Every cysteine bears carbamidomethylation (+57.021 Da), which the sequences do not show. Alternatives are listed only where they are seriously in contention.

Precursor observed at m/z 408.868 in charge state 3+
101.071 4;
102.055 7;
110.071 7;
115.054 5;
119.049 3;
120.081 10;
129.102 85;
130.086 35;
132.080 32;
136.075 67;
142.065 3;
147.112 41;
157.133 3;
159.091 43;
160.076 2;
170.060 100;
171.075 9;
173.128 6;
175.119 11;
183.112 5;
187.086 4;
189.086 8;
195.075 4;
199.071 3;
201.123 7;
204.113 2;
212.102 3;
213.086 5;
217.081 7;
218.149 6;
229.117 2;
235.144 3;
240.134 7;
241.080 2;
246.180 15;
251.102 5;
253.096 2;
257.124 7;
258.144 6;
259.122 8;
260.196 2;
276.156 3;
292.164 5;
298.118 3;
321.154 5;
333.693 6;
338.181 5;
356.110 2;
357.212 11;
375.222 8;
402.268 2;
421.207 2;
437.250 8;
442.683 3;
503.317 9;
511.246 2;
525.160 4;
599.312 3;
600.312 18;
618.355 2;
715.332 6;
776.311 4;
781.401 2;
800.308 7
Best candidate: WQEDYKEVK
Probability correct: 99%
Formula: C56H81N13O18 | Matched intensity: 48% | Bonds covered: 6 of 8 | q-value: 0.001 | Precursor neutral mass: 1223.582 Da | Order taken from the database: W1-E3
Labelled peaks:
147.11: y1
246.18: y2
375.22: y3
503.32: y4
333.69: y5++
781.40: y6
129.10: y1-H2O
130.09: y1-NH3
357.21: y3-H2O
511.25: y8-NH3++
298.12: b2-NH3
421.21: internal YKE
101.07: imm. Q
102.06: imm. E
136.08: imm. Y
159.09: imm. W

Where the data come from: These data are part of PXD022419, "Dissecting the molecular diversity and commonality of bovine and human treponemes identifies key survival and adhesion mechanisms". The sample: material: cell pellet. Protein digestion was performed with trypsin. MS instrument: Q Exactive.